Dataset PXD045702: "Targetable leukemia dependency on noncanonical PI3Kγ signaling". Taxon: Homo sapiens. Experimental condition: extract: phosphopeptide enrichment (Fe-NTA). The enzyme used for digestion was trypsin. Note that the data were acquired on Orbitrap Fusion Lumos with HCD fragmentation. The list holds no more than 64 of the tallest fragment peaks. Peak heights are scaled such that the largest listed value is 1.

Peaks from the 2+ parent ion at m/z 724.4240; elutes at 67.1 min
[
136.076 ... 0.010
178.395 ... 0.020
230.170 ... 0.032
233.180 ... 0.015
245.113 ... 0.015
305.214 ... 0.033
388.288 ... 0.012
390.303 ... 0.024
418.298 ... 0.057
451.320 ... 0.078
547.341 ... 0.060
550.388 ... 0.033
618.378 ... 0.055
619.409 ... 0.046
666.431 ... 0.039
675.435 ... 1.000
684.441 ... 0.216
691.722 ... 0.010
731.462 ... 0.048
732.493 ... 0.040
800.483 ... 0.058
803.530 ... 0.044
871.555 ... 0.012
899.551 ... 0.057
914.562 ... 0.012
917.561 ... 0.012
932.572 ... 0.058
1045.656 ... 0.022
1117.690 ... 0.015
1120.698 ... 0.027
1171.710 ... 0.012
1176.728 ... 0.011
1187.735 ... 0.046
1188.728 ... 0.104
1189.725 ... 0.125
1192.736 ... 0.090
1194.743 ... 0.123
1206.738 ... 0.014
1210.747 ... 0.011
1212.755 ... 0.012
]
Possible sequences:
  [TMTpro]-LEALS[Phospho]VK[TMTpro], 99%
PTMs: a TMTpro tag on the N-terminus, phosphorylation on S5 and a TMTpro tag on K7; Formula: C50[13C]14H113N10[15N]4O20P; Calculated monoisotopic mass: 1446.8344 Da; Mass error: -0.7 ppm; Intensity explained: 62%; Measured neutral mass: 1446.833 Da; Residues whose order the peaks leave open: none
Peak annotations: 451.320: y1 | 550.388: y2 | 418.298: b1 | 547.341: b2 | 618.378: b3 | 731.462: b4 | 619.409: y3-H3PO4 | 732.493: y4-H3PO4 | 803.530: y5-H3PO4 | 932.572: y6-H3PO4 | 800.483: b5-H3PO4 | 899.551: b6-H3PO4 | 390.303: a1 | 675.435: p-H3PO4^2 | 305.214: whole tag